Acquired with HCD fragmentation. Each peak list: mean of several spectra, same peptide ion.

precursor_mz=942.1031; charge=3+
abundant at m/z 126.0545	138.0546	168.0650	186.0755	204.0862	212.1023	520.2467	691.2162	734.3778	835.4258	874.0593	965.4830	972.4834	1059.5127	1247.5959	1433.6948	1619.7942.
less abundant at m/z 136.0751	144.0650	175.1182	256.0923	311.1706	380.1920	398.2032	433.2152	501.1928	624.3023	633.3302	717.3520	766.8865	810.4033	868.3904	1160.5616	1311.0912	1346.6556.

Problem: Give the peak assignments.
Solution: 175.1182: y1, 433.2152: y5, 520.2467: y6, 633.3302: y7, 734.3778: y8, 835.4258: y9, 972.4834: y10, 1059.5127: y11, 1160.5616: y12, 1247.5959: y13, 624.3023: y13^2, 1346.6556: y14, 1433.6948: y15, 717.3520: y15^2, 766.8865: y16^2, 1619.7942: y17, 810.4033: y17^2, 965.4830: y20^2, 212.1023: internal PN, 311.1706: internal PNV, 398.2032: internal PNVS

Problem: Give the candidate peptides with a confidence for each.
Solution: SRM[Oxidation]SGEC[Carbamidomethyl]APNVSVSVSTSHTTISGGGSR - confident

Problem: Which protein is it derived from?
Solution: Keratin, type II cytoskeletal 1 (KRT1, P04264), residues 491 to 518.